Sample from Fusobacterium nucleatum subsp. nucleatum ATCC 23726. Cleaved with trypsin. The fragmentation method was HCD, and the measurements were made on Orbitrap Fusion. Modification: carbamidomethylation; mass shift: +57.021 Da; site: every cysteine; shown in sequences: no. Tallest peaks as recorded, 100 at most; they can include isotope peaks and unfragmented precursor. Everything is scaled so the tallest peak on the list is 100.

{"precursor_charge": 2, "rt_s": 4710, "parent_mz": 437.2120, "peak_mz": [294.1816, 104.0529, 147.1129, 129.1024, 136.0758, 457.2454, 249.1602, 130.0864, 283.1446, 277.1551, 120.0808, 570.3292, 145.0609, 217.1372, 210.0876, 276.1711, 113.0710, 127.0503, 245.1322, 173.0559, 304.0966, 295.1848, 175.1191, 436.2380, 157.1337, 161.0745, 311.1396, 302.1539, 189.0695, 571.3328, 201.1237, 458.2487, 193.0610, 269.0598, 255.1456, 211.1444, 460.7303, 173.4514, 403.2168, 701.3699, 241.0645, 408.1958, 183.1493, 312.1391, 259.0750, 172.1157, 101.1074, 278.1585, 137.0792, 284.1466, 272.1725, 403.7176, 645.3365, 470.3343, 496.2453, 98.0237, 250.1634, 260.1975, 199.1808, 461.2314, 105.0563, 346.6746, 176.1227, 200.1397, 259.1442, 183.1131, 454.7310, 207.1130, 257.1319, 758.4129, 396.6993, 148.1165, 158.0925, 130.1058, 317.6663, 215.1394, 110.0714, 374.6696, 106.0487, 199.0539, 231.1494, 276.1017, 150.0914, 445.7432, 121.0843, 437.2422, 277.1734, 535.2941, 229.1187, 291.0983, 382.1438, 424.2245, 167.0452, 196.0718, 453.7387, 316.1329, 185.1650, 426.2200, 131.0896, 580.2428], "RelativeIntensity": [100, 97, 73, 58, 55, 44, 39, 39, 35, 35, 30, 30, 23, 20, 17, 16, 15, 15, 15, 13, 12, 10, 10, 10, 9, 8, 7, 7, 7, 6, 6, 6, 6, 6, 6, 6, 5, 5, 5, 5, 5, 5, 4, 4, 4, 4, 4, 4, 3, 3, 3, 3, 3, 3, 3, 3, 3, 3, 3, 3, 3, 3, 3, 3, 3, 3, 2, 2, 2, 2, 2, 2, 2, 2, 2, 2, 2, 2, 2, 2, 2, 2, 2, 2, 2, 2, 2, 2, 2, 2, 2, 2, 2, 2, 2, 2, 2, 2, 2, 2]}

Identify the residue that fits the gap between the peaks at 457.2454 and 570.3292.
With a residue mass of 113.0841, leucine or isoleucine (L/I) matches the gap of 113.0838.

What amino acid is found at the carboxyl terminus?
Residue: lysine (K).

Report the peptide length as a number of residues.
It contains 7 residues.

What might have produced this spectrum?
- DGMLYFK (very strong)

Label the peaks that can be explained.
y(1)	147.1129
y(2)	294.1816
y(3)	457.2454
y(4)	570.3292
y(5)	701.3699
b(2)	173.0559
b(3)	304.0966
b(5)	580.2428
y(1)-H2O	129.1024
y(1)-NH3	130.0864
y(2)-H2O	276.1711
y(2)-NH3	277.1551
a(2)	145.0609
a(3)	276.1017
GM-CO internal	161.0745
GM internal	189.0695
ML-CO internal	217.1372
ML internal	245.1322
YF-CO internal	283.1446
GML internal	302.1539
YF internal	311.1396
MLY internal	408.1958
LYF internal	424.2245
imm K	101.1074
imm M	104.0529
imm F	120.0808
imm Y	136.0758
imm M 13C	105.0563
imm F 13C	121.0843
y(1)-H2O 13C	130.1058
y(1)-NH3 13C	131.0896
imm Y 13C	137.0792
y(1) 13C	148.1165
y(2)-H2O 13C	277.1734
y(2)-NH3 13C	278.1585
YF-CO internal 13C	284.1466
y(2) 13C	295.1848
y(3) 13C	458.2487
y(4) 13C	571.3328

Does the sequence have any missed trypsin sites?
Zero.